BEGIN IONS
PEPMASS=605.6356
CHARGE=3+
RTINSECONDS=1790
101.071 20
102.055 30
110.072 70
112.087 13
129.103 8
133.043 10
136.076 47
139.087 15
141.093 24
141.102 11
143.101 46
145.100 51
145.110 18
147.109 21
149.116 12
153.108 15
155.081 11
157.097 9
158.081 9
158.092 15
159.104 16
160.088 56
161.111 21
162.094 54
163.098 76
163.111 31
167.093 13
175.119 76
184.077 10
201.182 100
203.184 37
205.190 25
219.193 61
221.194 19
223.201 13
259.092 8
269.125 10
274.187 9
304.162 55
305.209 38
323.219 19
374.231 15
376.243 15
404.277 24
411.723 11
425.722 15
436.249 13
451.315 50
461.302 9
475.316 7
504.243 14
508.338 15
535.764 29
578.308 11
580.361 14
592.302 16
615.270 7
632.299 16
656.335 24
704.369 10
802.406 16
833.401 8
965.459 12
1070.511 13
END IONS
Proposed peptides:
  [+304.2054]-MREEYGIQAEER - 99%
Mods: an iTRAQ 8-plex tag on the N-terminus; Calculated monoisotopic mass: 1813.8936 Da; Backbone bonds with an ion: 8 of 11; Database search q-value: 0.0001; Protein match: Synemin (SYNM, O15061); Location: 258-269; Species: Homo sapiens; Precursor neutral mass: 1813.885 Da
Annotation: 101.07 (immonium Q); 102.06 (immonium E); 112.09 (immonium R-NH3); 136.08 (immonium Y); 158.09 (y1-NH3+); 175.12 (y1+); 304.16 (y2+); 305.21 (tag ion); 425.72 (b4++); 436.25 (b1+); 504.24 (y4+); 535.76 (b6++); 592.30 (b7++); 615.27 (y5-NH3+); 632.30 (y5+); 656.34 (b8++); 704.37 (b3-NH3+); 802.41 (y7+); 833.40 (b4-NH3+); 965.46 (y8+); 1070.51 (b6+)

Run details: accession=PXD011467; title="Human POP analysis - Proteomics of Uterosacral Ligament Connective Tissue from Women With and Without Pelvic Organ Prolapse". organism=Homo sapiens. The study looks for proteins that differ in uterosacral ligament connective tissue between women with pelvic organ prolapse and control women. Tissue from four prolapse patients and four controls was labelled with iTRAQ, and the labelled samples were pooled and analysed together; candidates were checked by western blot. Sample details: material: uterosacral ligament connective tissue. Enzymatic digestion was performed using trypsin. Data acquired on Q Exactive.